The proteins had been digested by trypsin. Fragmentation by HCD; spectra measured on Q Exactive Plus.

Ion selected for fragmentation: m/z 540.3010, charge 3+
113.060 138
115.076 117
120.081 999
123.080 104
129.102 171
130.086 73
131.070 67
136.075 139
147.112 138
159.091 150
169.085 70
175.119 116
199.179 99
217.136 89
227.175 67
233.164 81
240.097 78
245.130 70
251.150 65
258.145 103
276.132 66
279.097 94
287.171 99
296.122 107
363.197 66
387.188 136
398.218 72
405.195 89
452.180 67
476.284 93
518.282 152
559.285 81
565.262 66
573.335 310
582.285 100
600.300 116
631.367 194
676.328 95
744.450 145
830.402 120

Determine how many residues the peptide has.
13 residues in total.

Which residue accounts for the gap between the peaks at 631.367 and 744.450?
Difference 113.083, in line with leucine or isoleucine (L/I) (residue mass 113.084).

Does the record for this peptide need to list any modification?
The answer is no.

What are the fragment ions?
y1 147.112, y3 405.195, y4 518.282, y5 631.367, y6 744.450, b5 600.300, y1-H2O 129.102, y1-NH3 130.086, y2-H2O 258.145, y3-H2O 387.188, b2-NH3 240.097, b5-H2O 582.285, int(LL-CO) 199.179, int(LL) 227.175, int(FQ) 276.132, imm(F) 120.081

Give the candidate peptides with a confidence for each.
QQETLFQLLIEEK (confidence 90%)